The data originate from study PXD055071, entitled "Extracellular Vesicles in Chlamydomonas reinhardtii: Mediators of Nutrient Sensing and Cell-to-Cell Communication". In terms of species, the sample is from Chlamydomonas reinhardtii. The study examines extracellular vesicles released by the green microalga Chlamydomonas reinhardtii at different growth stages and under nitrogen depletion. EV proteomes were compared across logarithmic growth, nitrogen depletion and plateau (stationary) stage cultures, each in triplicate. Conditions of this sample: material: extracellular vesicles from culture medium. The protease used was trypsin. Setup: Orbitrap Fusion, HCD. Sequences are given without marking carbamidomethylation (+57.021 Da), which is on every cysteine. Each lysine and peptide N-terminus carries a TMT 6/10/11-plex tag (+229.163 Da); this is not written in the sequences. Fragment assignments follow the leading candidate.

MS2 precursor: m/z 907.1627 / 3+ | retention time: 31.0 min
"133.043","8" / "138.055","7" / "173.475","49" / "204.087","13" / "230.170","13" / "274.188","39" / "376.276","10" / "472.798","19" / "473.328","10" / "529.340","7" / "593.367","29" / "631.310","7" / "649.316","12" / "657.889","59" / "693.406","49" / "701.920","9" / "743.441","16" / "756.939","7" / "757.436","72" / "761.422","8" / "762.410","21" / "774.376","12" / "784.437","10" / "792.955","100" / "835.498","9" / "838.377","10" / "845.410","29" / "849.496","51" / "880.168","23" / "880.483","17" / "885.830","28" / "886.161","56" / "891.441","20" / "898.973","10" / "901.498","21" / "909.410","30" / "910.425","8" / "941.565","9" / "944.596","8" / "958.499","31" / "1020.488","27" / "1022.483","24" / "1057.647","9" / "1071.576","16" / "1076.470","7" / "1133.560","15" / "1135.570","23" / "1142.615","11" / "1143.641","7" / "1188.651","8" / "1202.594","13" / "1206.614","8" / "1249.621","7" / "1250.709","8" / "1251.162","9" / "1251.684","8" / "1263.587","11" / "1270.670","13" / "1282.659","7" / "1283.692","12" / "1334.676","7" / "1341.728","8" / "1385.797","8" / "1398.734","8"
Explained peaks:
m/z 274.188: y2
m/z 838.377: y7
m/z 909.410: y8
m/z 1022.483: y9
m/z 1135.570: y10
m/z 1206.614: y11
m/z 1334.676: y12
m/z 944.596: b4
m/z 472.798: b4^2
m/z 529.340: b5^2
m/z 593.367: b6^2
m/z 657.889: b7^2
m/z 1385.797: b8
m/z 693.406: b8^2
m/z 757.436: b9^2
m/z 792.955: b10^2
m/z 849.496: b11^2
m/z 941.565: b13^2
m/z 774.376: y7-CH4SO
m/z 845.410: y8-CH4SO
m/z 958.499: y9-CH4SO
m/z 1071.576: y10-CH4SO
m/z 1142.615: y11-CH4SO
m/z 1270.670: y12-CH4SO
m/z 784.437: b10-NH3^2
m/z 885.830: precursor-CH4SO^3
m/z 901.498: precursor-NH3^3
m/z 230.170: cleaved tag
m/z 886.161: precursor-CH4SO^3 isotope
Candidate peptides:
1) DKLELQEAQALLAQM[Oxidation]SSDVR | 0.99
Mods: oxidation on M15 | Share of listed intensity explained: 65% | Cleavages seen: 11 of 19 | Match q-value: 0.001 | Protein: DUF1421 domain-containing protein (CHLRE_13g590650v5, A0A2K3D123) | Taxon: Chlamydomonas reinhardtii | Observed mass: 2718.466 Da | Stretches of unproven order: D1-E4, Q14-D18, V19-R20